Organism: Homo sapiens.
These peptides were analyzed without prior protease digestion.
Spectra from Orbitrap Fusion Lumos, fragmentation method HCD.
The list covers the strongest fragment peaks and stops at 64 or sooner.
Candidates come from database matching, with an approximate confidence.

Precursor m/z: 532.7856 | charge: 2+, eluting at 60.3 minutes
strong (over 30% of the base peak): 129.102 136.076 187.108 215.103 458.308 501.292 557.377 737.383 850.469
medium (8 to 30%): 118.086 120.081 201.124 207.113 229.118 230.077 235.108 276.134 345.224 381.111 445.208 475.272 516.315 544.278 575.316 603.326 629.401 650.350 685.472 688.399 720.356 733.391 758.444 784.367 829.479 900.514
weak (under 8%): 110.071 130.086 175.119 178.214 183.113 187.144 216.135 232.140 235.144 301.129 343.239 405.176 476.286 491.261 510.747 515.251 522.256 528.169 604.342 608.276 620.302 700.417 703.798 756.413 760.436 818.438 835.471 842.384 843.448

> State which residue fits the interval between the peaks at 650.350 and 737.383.
The gap is 87.033, which matches serine (S), residue mass 87.032.

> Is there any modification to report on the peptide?
Modifications to report: none.

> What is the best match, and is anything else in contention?
* DVISKFQEV: 99%

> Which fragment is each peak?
{"187.108": "a2+", "737.383": "y6+", "215.103": "b2+", "850.469": "y7+", "120.081": "immonium F", "118.086": "y1+", "229.118": "y2-H2O+", "475.272": "y8++", "650.350": "y5+", "720.356": "y6-NH3+", "476.286": "int. ISKF", "405.176": "int. FQE", "522.256": "y4+", "491.261": "int. SKFQ", "818.438": "b7+"}
Probable second peptide in the scan: YAAELIERV (2+, m/z 532.29): b2+ 235.108, y4+ 516.315, y5+ 629.401, y6+ 758.444, y7+ 829.479, y8+ 900.514